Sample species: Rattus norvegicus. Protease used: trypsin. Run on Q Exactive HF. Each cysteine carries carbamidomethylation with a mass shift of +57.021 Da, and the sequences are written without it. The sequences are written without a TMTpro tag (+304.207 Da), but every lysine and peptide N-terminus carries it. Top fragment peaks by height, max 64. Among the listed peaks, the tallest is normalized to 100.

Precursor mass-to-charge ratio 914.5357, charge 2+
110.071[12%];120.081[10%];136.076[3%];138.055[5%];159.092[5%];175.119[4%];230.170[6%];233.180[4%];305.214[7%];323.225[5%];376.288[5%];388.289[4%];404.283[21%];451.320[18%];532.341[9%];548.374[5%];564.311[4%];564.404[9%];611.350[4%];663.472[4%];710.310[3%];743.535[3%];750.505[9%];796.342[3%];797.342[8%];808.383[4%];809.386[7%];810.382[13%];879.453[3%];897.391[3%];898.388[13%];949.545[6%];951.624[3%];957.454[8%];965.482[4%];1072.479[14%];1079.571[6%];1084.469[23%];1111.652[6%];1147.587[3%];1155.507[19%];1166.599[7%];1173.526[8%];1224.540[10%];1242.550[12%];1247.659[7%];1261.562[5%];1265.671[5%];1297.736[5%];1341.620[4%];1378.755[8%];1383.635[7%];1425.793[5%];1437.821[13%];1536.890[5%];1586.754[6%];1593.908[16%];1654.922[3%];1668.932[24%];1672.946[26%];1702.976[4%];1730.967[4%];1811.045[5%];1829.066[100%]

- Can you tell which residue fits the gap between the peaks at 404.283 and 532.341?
  Spacing 128.058 -> glutamine (Q), residue mass 128.059.

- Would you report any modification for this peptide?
  No.

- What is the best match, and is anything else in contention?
  * VQWCSLSVIK, 99%

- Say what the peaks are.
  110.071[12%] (n/a);120.081[10%] (n/a);136.076[3%] (n/a);138.055[5%] (n/a);159.092[5%] (imm(W));175.119[4%] (n/a);230.170[6%] (n/a);233.180[4%] (n/a);305.214[7%] (intact tag);323.225[5%] (n/a);376.288[5%] (a1);388.289[4%] (n/a);404.283[21%] (b1);451.320[18%] (y1);532.341[9%] (b2);548.374[5%] (n/a);564.311[4%] (n/a);564.404[9%] (y2);611.350[4%] (n/a);663.472[4%] (y3);710.310[3%] (n/a);743.535[3%] (n/a);750.505[9%] (y4);796.342[3%] (n/a);797.342[8%] (n/a);808.383[4%] (n/a);809.386[7%] (n/a);810.382[13%] (n/a);879.453[3%] (n/a);897.391[3%] (n/a);898.388[13%] (n/a);949.545[6%] (n/a);951.624[3%] (n/a);957.454[8%] (n/a);965.482[4%] (b5);1072.479[14%] (n/a);1079.571[6%] (n/a);1084.469[23%] (n/a);1111.652[6%] (n/a);1147.587[3%] (b7-18);1155.507[19%] (n/a);1166.599[7%] (n/a);1173.526[8%] (n/a);1224.540[10%] (n/a);1242.550[12%] (n/a);1247.659[7%] (n/a);1261.562[5%] (n/a);1265.671[5%] (n/a);1297.736[5%] (n/a);1341.620[4%] (n/a);1378.755[8%] (n/a);1383.635[7%] (n/a);1425.793[5%] (n/a);1437.821[13%] (n/a);1536.890[5%] (n/a);1586.754[6%] (n/a);1593.908[16%] (n/a);1654.922[3%] (n/a);1668.932[24%] (n/a);1672.946[26%] (n/a);1702.976[4%] (n/a);1730.967[4%] (n/a);1811.045[5%] (n/a);1829.066[100%] (n/a)

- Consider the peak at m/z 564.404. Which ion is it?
  m/z 564.404 is labelled y2, which refers to the last 2 residues (IK), charge 1+.

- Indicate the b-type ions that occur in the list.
  b1, b2 and b5.

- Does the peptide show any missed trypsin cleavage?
  Missed cleavages: none.